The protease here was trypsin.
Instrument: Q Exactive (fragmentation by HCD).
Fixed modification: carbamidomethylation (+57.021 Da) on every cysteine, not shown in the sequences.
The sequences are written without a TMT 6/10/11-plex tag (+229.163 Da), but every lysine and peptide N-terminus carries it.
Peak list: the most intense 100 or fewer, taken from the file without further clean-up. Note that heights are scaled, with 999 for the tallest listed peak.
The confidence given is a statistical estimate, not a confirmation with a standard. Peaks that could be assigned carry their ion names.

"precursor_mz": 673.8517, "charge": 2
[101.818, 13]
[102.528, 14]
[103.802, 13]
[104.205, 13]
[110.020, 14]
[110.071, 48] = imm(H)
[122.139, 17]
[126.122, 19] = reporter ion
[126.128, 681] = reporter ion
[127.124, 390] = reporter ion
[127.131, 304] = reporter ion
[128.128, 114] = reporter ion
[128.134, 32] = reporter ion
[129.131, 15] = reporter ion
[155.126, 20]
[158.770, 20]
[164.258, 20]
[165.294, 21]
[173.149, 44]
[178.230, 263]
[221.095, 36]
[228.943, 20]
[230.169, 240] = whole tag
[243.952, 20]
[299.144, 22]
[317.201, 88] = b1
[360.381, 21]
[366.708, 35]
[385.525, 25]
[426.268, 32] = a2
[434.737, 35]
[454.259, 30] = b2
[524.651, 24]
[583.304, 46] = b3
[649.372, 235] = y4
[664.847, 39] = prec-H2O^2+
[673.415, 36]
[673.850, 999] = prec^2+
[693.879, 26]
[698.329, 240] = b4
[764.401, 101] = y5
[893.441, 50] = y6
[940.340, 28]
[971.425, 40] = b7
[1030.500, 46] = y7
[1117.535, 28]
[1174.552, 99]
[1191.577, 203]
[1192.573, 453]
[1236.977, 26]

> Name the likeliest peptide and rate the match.
SHEDGSEK, probability 99%